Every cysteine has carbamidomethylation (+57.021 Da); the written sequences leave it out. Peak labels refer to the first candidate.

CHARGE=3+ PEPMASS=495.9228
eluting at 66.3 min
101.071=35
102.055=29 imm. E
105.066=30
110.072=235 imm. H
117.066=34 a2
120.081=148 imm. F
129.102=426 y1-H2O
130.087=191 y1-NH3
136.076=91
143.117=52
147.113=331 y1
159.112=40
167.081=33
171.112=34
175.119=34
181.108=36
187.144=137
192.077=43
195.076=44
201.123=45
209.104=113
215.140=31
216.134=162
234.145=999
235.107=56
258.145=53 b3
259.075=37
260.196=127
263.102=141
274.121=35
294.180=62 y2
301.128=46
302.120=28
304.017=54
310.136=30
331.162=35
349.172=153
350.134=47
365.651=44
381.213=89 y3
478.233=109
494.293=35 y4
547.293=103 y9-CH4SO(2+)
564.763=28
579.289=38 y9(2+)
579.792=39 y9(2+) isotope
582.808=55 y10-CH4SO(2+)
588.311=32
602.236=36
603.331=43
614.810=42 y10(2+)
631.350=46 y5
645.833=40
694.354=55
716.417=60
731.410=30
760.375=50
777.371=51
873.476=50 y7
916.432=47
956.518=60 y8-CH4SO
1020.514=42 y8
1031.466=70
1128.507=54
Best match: SGIAHM[Oxidation]LEHLSFK
Estimated confidence: 99%
Next best: nothing close
Chemical formula: C66H104N18O19S
Calculated monoisotopic mass: 1484.7446 Da
Precursor mass error: +1.3 ppm
Explained intensity: 38%
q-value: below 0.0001
Order not fixed by the main ion series: S1-I3, L7-E8

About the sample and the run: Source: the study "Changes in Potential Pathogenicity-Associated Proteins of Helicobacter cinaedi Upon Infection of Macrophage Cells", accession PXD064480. The sample under study is from Helicobacter cinaedi CCUG 18818 = ATCC BAA-847. Recorded for this sample: strain: ATCC BAA-847. The proteins were cleaved with trypsin. The experiment used Q Exactive HF as its mass spectrometer.